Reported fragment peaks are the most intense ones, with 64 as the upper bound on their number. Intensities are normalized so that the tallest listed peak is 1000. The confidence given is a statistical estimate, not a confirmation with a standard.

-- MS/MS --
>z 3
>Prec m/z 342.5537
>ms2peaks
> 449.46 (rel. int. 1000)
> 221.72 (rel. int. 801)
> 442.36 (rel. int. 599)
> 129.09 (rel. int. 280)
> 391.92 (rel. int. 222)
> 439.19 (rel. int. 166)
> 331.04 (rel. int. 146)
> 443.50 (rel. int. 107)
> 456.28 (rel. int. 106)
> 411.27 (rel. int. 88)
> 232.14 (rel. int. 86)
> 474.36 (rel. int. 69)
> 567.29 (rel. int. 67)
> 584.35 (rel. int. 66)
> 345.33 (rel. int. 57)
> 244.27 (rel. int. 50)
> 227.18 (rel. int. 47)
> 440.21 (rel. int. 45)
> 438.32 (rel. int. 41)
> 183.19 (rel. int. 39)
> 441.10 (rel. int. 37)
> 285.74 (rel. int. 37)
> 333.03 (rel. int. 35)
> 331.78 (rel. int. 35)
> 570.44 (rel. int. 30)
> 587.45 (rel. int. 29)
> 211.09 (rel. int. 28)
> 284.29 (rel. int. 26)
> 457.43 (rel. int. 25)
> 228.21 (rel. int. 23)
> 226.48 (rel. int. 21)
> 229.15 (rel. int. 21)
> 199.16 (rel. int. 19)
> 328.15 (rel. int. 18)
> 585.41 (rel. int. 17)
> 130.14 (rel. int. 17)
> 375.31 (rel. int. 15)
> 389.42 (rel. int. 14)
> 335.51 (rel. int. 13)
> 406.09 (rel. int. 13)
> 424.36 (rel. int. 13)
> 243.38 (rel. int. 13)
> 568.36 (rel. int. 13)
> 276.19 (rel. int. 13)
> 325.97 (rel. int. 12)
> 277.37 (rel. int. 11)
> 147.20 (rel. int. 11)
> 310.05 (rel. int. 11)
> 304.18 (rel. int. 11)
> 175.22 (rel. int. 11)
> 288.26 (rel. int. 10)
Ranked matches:
- KDLVKPLGR: near certain
Mass error: -0.0 ppm
Explained intensity: 70%
Bond coverage: 6 of 8
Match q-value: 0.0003
From protein: Transcription elongation factor spt6 (OsJ_19048, B9FKX6)
Location: 986-994
Precursor neutral mass: 1024.639 Da
Annotated peaks: 232.14 [y2] | 345.33 [y3] | 442.36 [y4] | 221.72 [y4 2+] | 570.44 [y5] | 285.74 [y5 2+] | 391.92 [y7 2+] | 449.46 [y8 2+] | 244.27 [b2] | 456.28 [b4] | 584.35 [b5] | 227.18 [b2-NH3] | 438.32 [b4-H2O] | 443.50 [y4 iso1] | 457.43 [b4 iso1] | 585.41 [b5 iso1]

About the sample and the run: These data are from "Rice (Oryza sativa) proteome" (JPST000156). Sample from Oryza sativa. Sample details: material: undifferentiated cultured cells; extract: tryptic digest. The digesting enzyme was trypsin. The mass spectrometer was LTQ Orbitrap. Expect fragment mass errors of up to 0.5 m/z.